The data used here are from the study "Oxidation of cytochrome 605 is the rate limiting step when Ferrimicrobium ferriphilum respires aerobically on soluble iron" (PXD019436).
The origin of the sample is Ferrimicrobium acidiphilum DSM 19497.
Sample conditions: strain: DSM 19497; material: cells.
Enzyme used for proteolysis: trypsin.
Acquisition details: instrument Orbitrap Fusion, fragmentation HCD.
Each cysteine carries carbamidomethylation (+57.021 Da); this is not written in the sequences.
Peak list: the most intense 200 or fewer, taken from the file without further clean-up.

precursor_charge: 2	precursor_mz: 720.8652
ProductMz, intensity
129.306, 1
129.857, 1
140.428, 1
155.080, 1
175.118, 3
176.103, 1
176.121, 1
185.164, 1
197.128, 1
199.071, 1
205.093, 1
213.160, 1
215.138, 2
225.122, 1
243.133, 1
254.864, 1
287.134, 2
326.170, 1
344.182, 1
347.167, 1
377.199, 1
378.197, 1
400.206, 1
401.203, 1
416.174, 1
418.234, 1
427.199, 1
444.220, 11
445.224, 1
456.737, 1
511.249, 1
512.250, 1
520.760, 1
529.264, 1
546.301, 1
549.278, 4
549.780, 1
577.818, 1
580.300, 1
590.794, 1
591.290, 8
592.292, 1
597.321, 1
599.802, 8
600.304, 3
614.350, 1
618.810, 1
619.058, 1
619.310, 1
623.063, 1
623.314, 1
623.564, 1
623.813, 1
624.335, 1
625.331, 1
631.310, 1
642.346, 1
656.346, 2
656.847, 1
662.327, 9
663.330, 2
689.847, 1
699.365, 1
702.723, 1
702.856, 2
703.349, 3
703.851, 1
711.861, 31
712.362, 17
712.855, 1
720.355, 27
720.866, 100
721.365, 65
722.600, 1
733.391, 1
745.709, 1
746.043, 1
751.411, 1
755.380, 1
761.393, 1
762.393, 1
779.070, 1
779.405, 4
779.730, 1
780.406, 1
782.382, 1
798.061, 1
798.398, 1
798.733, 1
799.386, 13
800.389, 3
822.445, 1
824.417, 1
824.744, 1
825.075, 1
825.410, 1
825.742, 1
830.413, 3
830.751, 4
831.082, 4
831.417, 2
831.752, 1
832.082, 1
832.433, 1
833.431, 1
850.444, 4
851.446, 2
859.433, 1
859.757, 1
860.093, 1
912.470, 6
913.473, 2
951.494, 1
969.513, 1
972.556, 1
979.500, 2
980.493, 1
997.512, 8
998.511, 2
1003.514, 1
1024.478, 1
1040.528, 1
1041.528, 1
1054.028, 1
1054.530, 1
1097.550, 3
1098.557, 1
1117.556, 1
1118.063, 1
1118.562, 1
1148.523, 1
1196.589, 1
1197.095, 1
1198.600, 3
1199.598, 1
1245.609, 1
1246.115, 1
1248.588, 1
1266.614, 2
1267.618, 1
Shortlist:
#1 ELTGQLHAFPGDR 0.99
Mods: none | Molecular formula: C63H97N19O20 | Error: +0.1 ppm | Bonds covered: 11 of 12 | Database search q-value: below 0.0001 | From protein: 6,7-dimethyl-8-ribityllumazine synthase (ribH, A0A0D8FVQ7) | Precursor neutral mass: 1439.716 Da | Residues whose order the peaks leave open: G11-D12
Assigned peaks:
  175.118 y(1)
  347.167 y(3)
  444.220 y(4)
  591.290 y(5)
  662.327 y(6)
  799.386 y(7)
  912.470 y(8)
  456.737 y(8)(2+)
  1040.528 y(9)
  1097.550 y(10)
  549.278 y(10)(2+)
  1198.600 y(11)
  599.802 y(11)(2+)
  656.346 y(12)(2+)
  243.133 b(2)
  344.182 b(3)
  401.203 b(4)
  529.264 b(5)
  642.346 b(6)
  779.405 b(7)
  850.444 b(8)
  997.512 b(9)
  1266.614 b(12)
  427.199 y(4)-17
  590.794 y(11)-18(2+)
  225.122 b(2)-18
  326.170 b(3)-18
  511.249 b(5)-18
  624.335 b(6)-18
  761.393 b(7)-18
  832.433 b(8)-18
  979.500 b(9)-18
  215.138 a(2)
  614.350 a(6)
  751.411 a(7)
  822.445 a(8)
  969.513 a(9)
  711.861 p-18(2+)
  720.866 p(2+)
  155.080 internal-PG
  287.134 internal-TGQ
  176.121 y(1) isotope
  445.224 y(4) isotope
  512.250 b(5)-18 isotope
  549.780 y(10)(2+) isotope
  592.292 y(5) isotope
  600.304 y(11)(2+) isotope
  656.847 y(12)(2+) isotope
  663.330 y(6) isotope
  712.362 p-18(2+) isotope
  721.365 p(2+) isotope
  762.393 b(7)-18 isotope
  780.406 b(7) isotope
  800.389 y(7) isotope
  833.431 b(8)-18 isotope
  851.446 b(8) isotope
  913.473 y(8) isotope
  998.511 b(9) isotope
  1041.528 y(9) isotope
  1098.557 y(10) isotope
  1199.598 y(11) isotope
  1267.618 b(12) isotope